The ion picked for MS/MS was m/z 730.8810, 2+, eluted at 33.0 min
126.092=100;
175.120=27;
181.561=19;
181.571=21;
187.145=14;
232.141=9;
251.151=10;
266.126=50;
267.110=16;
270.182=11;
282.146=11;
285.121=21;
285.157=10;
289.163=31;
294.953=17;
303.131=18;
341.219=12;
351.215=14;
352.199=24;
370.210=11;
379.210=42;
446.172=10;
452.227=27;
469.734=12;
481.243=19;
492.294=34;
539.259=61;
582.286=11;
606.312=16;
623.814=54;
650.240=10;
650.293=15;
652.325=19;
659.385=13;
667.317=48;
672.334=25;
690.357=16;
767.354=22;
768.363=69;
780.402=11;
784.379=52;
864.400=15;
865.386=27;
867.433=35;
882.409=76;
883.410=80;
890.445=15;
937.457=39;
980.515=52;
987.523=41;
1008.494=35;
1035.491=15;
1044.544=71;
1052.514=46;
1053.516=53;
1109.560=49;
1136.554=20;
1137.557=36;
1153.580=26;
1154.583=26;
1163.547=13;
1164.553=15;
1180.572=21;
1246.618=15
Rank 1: TLHELSSK[Acetyl]NFSR
Certainty: confident
Monoisotopic mass: 1459.7419 Da
Precursor error: +3.8 ppm
Explained intensity: 22%
Bond coverage: 6 of 11
Source protein: Protein SST2 (SST2, P11972)
Residues: 7-18
Protein's organism: Saccharomyces cerevisiae
Assignments:
imm. K(ac)-NH3: 126.092
y1: 175.120
a2: 187.145
b3: 352.199
b4: 481.243
y10 2+: 623.814
y6: 780.402
y7: 867.433
y8: 980.515
y9: 1109.560
y10: 1246.618

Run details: Material from Saccharomyces cerevisiae was analysed. Recorded for this sample: material: cells; medium: medium lacking leucine and uracil. Enzyme: trypsin. Peptides were fragmented with HCD and the spectra were recorded on Orbitrap Eclipse.